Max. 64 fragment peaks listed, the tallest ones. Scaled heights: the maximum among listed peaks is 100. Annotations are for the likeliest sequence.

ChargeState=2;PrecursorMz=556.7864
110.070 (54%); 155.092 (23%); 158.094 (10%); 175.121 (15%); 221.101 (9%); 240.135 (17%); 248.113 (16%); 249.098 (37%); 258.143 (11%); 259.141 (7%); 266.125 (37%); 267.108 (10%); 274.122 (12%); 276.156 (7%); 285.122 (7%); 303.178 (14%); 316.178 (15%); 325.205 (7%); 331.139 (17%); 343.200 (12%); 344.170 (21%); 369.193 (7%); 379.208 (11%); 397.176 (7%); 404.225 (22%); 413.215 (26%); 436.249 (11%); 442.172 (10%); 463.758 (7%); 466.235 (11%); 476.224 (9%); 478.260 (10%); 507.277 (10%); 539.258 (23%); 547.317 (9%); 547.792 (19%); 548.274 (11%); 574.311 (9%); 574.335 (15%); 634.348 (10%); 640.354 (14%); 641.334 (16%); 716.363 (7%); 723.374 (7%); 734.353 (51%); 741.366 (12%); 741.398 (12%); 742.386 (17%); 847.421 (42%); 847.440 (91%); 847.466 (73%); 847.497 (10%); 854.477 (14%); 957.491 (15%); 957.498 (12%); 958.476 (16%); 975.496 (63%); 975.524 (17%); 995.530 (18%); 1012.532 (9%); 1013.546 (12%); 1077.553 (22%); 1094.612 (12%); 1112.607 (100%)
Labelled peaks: H immonium 110.070 | y1-NH3 158.094 | y1 175.121 | b2-H2O 248.113 | b2-NH3 249.098 | b2 266.125 | int. LC[Carbamidomethyl] 274.122 | y3 303.178 | int. LC[Carbamidomethyl]G 331.139 | int. LTGA 343.200 | b3 379.208 | b7-NH3 2+ 397.176 | y4 404.225 | b4 539.258 | p-H2O 2+ 547.792 | p-NH3 2+ 548.274 | y6 574.335 | y7-H2O 716.363 | y7 734.353 | y8 847.440 | y9-H2O 957.491 | y9-NH3 958.476 | y9 975.496
Peptide: HQLC[Carbamidomethyl]GLTGAR
Confidence: 0.99
Modified residues: carbamidomethylation on C4 | Molecular formula: C45H77N17O14S | Share of listed intensity explained: 46% | Bond coverage: 7 of 9 | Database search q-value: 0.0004 | Measured neutral mass: 1111.558 Da
Another precursor seems to contribute: VGTLTNLHEK/2 at m/z 556.31, with b3 258.143 | y2 276.156 | y3 413.215 | y6 741.398 | y7 854.477 | y9 1012.532

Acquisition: The proteins were cleaved with trypsin. Measurements were performed with TripleTOF 5600 as the instrument.